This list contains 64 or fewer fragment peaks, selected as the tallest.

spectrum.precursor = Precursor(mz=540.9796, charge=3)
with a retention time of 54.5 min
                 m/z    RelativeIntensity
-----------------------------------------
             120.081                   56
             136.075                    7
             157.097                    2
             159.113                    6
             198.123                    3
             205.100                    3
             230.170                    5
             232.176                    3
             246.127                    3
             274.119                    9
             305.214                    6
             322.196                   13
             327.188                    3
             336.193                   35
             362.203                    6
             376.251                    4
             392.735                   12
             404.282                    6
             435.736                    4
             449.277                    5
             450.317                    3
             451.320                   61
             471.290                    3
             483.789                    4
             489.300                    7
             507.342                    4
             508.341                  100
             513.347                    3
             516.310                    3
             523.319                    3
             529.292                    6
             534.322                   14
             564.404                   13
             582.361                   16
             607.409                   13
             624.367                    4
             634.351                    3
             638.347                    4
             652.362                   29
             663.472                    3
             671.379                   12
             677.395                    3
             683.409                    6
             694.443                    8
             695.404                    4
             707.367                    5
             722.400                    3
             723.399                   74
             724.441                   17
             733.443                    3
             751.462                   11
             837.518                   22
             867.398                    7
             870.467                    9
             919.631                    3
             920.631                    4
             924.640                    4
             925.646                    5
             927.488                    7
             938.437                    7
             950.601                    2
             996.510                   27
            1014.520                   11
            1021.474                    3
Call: [TMTpro]-PSYAFGSVGK[TMTpro]
Confidence: 0.99
Modifications: a TMTpro tag on the N-terminus and a TMTpro tag on K10 | Monoisotopic mass: 1619.9168 Da | Precursor error: +0.1 ppm | Backbone bonds with an ion: 8 of 9 | From protein: Peptidyl-prolyl cis-trans isomerase FKBP4 (Fkbp4, P30416) | Residues: 223-232 | Organism: Mus musculus | Neutral mass: 1619.917 Da | Residues whose order the peaks leave open: P1-S2
Fragment annotation:
- 120.081: imm. F
- 136.075: imm. Y
- 157.097: VG internal
- 305.214: tag ion
- 451.320: y1
- 471.290: b2-H2O
- 489.300: b2
- 508.341: y2
- 607.409: y3
- 624.367: a3
- 634.351: b3-H2O
- 652.362: b3
- 694.443: y4
- 695.404: a4
- 723.399: b4
- 751.462: y5
- 870.467: b5
- 927.488: b6
- 996.510: b7-H2O
- 1014.520: b7

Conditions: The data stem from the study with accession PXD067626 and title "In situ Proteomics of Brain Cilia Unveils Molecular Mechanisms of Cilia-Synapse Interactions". Species: Mus musculus. Conditions of this sample: extract: streptavidin-enriched biotinylated proteins; fraction: fraction 10. The peptides result from digestion with trypsin. Fragmented by HCD.